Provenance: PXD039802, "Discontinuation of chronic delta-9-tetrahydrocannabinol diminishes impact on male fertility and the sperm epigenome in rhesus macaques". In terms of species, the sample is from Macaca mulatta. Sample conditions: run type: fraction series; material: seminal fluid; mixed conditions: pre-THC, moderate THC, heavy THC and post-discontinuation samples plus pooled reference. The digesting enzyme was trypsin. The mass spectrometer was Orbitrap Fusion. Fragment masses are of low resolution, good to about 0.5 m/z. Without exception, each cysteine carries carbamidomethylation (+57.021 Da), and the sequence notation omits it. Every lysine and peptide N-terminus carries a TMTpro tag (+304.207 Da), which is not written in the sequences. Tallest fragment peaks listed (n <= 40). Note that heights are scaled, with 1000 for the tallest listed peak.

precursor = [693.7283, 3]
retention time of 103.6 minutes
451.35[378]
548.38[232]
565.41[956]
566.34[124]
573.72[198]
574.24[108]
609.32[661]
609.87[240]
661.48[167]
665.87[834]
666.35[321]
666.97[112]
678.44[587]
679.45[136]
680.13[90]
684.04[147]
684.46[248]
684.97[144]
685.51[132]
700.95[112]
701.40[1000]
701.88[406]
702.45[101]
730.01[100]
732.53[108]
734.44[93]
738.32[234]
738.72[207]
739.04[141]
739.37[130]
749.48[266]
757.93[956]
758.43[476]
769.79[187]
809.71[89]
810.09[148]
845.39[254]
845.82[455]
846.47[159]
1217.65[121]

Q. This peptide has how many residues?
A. Residue count: 13.

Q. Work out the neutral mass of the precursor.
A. 2078.163 Da [(m/z − 1.00728) × 3].

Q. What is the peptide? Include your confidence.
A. GTIYDYEAIALNK
Estimated probability: 99%

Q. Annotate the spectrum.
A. y1 451.35, a3 or y2-NH3 548.38, y2 565.41, y2 13C 566.34, b7²⁺ 573.72, b8²⁺ 609.32, y3-NH3 661.48, b9²⁺ 665.87, y3 678.44, y3 13C 679.45, b10²⁺ 701.40, y4-NH3 732.53, y4 749.48, b11²⁺ 757.93, b8 1217.65

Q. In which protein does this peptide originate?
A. Glutathione peroxidase (GPX5, F6Q074), residues 38 to 50; number of other genes with the same peptide: 1.

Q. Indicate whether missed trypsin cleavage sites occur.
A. None.

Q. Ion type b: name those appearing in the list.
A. b7, b8, b9, b10 and b11.

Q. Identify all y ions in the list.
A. y1, y2, y3 and y4.